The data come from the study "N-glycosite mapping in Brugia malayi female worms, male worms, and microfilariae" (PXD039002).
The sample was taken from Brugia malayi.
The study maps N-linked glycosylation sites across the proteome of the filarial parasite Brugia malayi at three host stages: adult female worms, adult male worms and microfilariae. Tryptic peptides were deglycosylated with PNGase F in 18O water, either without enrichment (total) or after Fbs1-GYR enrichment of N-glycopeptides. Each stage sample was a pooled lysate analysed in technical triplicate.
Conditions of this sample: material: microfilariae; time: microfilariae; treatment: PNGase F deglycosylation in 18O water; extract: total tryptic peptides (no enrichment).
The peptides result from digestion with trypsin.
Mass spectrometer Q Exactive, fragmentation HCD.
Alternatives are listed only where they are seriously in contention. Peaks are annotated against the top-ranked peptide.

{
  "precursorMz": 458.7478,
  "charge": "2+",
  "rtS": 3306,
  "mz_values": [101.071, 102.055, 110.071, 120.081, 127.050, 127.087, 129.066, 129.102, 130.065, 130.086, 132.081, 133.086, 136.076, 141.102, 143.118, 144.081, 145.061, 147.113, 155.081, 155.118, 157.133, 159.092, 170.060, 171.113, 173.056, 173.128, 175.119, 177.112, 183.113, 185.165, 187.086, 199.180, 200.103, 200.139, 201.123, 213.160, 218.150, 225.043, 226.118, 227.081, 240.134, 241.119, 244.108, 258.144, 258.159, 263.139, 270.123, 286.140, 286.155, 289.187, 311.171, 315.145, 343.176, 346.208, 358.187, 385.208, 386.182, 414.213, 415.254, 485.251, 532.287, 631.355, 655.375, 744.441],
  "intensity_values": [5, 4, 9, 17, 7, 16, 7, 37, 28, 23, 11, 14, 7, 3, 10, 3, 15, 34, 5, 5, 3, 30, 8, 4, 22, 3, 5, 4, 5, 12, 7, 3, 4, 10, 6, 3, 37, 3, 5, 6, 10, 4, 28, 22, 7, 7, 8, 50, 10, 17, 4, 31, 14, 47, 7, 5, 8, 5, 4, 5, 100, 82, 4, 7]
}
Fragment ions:
101.071,GA-CO internal
129.066,GA internal
129.102,y1-H2O
130.086,y1-NH3
143.118,GL-CO internal
145.061,a2
147.113,y1
159.092,imm(W)
171.113,GL internal
173.056,b2
185.165,LV-CO internal
200.103,GAA internal
200.139,y2-H2O
201.123,y2-NH3
213.160,LV internal
218.150,y2
244.108,WG internal
258.144,a3
258.159,VW-CO internal
286.140,b3
286.155,VW internal
289.187,y3
315.145,WGA internal
343.176,VWG internal
346.208,y4
385.208,b4
386.182,WGAA internal
414.213,VWGA internal
532.287,y5
631.355,y6
744.441,y7
Candidates:
#1 DGLVWGAAK, almost certain
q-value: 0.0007
Residues whose order the peaks leave open: D1-G2